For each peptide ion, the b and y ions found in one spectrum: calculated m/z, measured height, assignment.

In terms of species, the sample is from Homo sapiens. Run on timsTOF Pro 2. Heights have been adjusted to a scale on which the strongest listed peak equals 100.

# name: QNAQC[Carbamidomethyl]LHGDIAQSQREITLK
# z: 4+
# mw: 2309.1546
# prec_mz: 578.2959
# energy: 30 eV
260.1969 Th, 29 [y2]
442.2045 Th, 37 [b4]
474.3286 Th, 47 [y4]
487.7851 Th, 31 [y8^2+]
551.8144 Th, 44 [y9^2+]
587.3329 Th, 43 [y10^2+]
602.2351 Th, 28 [b5]
643.8750 Th, 53 [y11^2+]
701.3884 Th, 33 [y12^2+]
712.3228 Th, 32 [b13^2+]
715.3192 Th, 22 [b6]
729.8992 Th, 100 [y13^2+]
759.4723 Th, 16 [y6]
798.4286 Th, 30 [y14^2+]
852.3781 Th, 31 [b7]
854.9706 Th, 27 [y15^2+]
909.3995 Th, 23 [b8]
934.9860 Th, 22 [y16^2+]
974.5629 Th, 30 [y8]
999.0153 Th, 29 [y17^2+]
1423.6383 Th, 29 [b13]

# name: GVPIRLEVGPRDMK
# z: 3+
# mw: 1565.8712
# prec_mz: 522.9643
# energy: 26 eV
278.1533 Th, 35 [y2]
401.7156 Th, 11 [y7^2+]
522.7789 Th, 19 [y9^2+]
600.8295 Th, 16 [y10^2+]
636.4191 Th, 14 [b6]
645.3699 Th, 36 [b12^2+]
646.3341 Th, 10 [y5]
657.3715 Th, 10 [y11^2+]
703.3556 Th, 9 [y6]
705.8979 Th, 100 [y12^2+]
710.8901 Th, 5 [b13^2+]
755.4321 Th, 6 [y13^2+]
765.4617 Th, 12 [b7]
802.4240 Th, 7 [y7]
1044.5507 Th, 4 [y9]

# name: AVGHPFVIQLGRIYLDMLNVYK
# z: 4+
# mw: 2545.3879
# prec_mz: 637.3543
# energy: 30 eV
310.1761 Th, 37 [y2]
354.6950 Th, 30 [b7^2+]
365.1932 Th, 16 [b4]
409.2445 Th, 20 [y3]
411.2371 Th, 33 [b8^2+]
475.2664 Th, 36 [b9^2+]
523.2875 Th, 33 [y4]
609.3143 Th, 13 [b6]
636.3715 Th, 35 [y5]
638.3697 Th, 31 [b12^2+]
694.9117 Th, 21 [b13^2+]
708.3828 Th, 100 [b7]
714.3894 Th, 26 [y11^2+]
742.9001 Th, 70 [y12^2+]
767.4120 Th, 54 [y6]
776.4434 Th, 35 [b14^2+]
799.4422 Th, 35 [y13^2+]
821.4669 Th, 18 [b8]
832.9854 Th, 23 [b15^2+]
863.4714 Th, 25 [y14^2+]
882.4390 Th, 25 [y7]
890.4988 Th, 2 [b16^2+]
920.0135 Th, 16 [y15^2+]
949.5254 Th, 19 [b9]
969.5477 Th, 19 [y16^2+]
995.5230 Th, 21 [y8]
1091.6083 Th, 21 [y18^2+]

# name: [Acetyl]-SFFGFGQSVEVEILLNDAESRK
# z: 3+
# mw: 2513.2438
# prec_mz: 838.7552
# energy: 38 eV
277.1183 Th, 78 [b2]
390.2459 Th, 31 [y3]
410.2014 Th, 47 [y7^2+]
424.1867 Th, 38 [b3]
466.7434 Th, 57 [y8^2+]
481.2082 Th, 72 [b4]
519.2885 Th, 37 [y4]
523.2855 Th, 40 [y9^2+]
590.3256 Th, 35 [y5]
628.2766 Th, 51 [b5]
685.2980 Th, 20 [b6]
705.3526 Th, 6 [y6]
758.4043 Th, 33 [y13^2+]
807.9385 Th, 23 [y14^2+]
819.3955 Th, 11 [y7]
851.4545 Th, 47 [y15^2+]
915.4838 Th, 40 [y16^2+]
932.4796 Th, 15 [y8]
943.9945 Th, 57 [y17^2+]
1017.5287 Th, 100 [y18^2+]
1045.5636 Th, 16 [y9]
1046.0394 Th, 77 [y19^2+]
1119.5737 Th, 33 [y20^2+]
1158.6477 Th, 32 [y10]
1193.1079 Th, 30 [y21^2+]
1287.6903 Th, 20 [y11]
1515.8013 Th, 14 [y13]

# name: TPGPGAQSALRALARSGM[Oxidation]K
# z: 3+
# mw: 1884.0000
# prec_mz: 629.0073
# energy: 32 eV
518.7803 Th, 65 [b11^2+]
559.8268 Th, 67 [y10^2+]
595.3453 Th, 44 [y11^2+]
609.2991 Th, 14 [b7]
638.8613 Th, 48 [y12^2+]
702.8906 Th, 42 [y13^2+]
738.4092 Th, 64 [y14^2+]
766.9199 Th, 70 [y15^2+]
767.9261 Th, 66 [b16^2+]
815.4463 Th, 71 [y16^2+]
843.9570 Th, 100 [y17^2+]
849.4611 Th, 53 [y8]
880.4523 Th, 77 [b10]
892.4834 Th, 95 [y18^2+]

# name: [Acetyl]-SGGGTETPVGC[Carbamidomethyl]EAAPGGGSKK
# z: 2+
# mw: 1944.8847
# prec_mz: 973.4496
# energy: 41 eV
531.2045 Th, 100 [b6]
630.3569 Th, 45 [y7]
632.2522 Th, 53 [b7]
701.3940 Th, 38 [y8]
885.3948 Th, 23 [b10]
901.4738 Th, 47 [y10]
1245.5052 Th, 37 [b13]
1314.6471 Th, 21 [y14]
1316.5424 Th, 39 [b14]

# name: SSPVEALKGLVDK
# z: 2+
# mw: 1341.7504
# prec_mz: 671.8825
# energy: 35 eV
262.1397 Th, 73 [y2]
500.2351 Th, 32 [b5]
531.3137 Th, 100 [y5]
571.2722 Th, 40 [b6]
659.4086 Th, 42 [y6]
772.4927 Th, 41 [y7]
843.5298 Th, 49 [y8]
972.5724 Th, 33 [y9]
982.5568 Th, 44 [b10]
1071.6409 Th, 54 [y10]
1081.6252 Th, 55 [b11]
1168.6936 Th, 41 [y11]
1196.6521 Th, 34 [b12]

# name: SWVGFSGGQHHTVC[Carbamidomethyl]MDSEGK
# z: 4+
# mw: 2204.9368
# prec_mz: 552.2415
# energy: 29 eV
274.1186 Th, 71 [b2]
333.1768 Th, 32 [y3]
373.1870 Th, 52 [b3]
430.2085 Th, 18 [b4]
522.2383 Th, 77 [b10^2+]
535.2358 Th, 94 [y5]
641.2916 Th, 62 [b12^2+]
650.7741 Th, 89 [y11^2+]
664.3090 Th, 100 [b6]
666.2763 Th, 57 [y6]
743.3141 Th, 90 [y13^2+]
770.8411 Th, 84 [b14^2+]
771.8248 Th, 79 [y14^2+]
815.3408 Th, 68 [y15^2+]
826.3069 Th, 70 [y7]
888.8751 Th, 58 [y16^2+]
893.8749 Th, 90 [b16^2+]
917.3858 Th, 93 [y17^2+]
925.3754 Th, 9 [y8]
1026.4231 Th, 94 [y9]
1043.4694 Th, 34 [b10]
1163.4819 Th, 76 [y10]
1300.5409 Th, 38 [y11]

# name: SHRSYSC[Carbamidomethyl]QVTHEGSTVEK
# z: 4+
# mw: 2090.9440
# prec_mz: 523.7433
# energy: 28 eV
468.2314 Th, 55 [b4]
494.2407 Th, 68 [y9^2+]
503.7116 Th, 100 [b8^2+]
563.3035 Th, 27 [y5]
603.7697 Th, 88 [b10^2+]
620.3250 Th, 45 [y6]
631.2947 Th, 40 [b5]
672.2991 Th, 81 [b11^2+]
731.3356 Th, 65 [y13^2+]
749.3676 Th, 64 [y7]
765.3311 Th, 78 [b13^2+]
808.8472 Th, 47 [b14^2+]
886.4265 Th, 85 [y8]
1006.4160 Th, 39 [b8]
1206.5320 Th, 40 [b10]